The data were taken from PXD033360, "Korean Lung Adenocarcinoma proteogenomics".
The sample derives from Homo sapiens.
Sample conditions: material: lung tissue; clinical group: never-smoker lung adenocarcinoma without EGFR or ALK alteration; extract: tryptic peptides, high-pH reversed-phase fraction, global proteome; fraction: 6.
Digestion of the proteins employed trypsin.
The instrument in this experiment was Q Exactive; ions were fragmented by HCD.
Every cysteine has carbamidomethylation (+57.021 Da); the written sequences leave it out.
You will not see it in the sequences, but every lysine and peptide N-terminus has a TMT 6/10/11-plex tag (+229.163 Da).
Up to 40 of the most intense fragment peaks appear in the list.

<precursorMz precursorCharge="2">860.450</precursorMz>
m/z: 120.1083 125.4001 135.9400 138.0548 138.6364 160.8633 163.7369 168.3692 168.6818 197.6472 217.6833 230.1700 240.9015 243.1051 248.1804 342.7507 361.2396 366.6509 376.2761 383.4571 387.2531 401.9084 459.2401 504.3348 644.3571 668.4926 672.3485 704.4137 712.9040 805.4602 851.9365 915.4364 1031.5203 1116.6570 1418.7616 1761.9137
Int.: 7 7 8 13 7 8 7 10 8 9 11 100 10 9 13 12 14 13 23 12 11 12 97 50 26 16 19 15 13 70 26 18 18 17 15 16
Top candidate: NDNVQDTAEQK
Certainty: 99%
Mods: only the fixed ones
Molecular formula: C65[13C]8H120N18[15N]2O27
Theoretical neutral mass: 1718.8841 Da
Backbone bonds with an ion: 6 of 10
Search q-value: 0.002
Protein match: Tumor necrosis factor receptor superfamily member 6 (FAS, P25445)
Location: 264-274
Organism: Homo sapiens
Neutral mass: 1718.885 Da
Order not fixed by the main ion series: N1-D2, N3-V4, Q5-D6, A8-E9
Ion assignments: 230.1700 [tag ion]; 376.2761 [y1]; 459.2401 [b2]; 504.3348 [y2]; 644.3571 [a4]; 672.3485 [b4]; 704.4137 [y4]; 805.4602 [y5]; 851.9365 [prec-17^2]; 915.4364 [b6]; 1031.5203 [y7-17]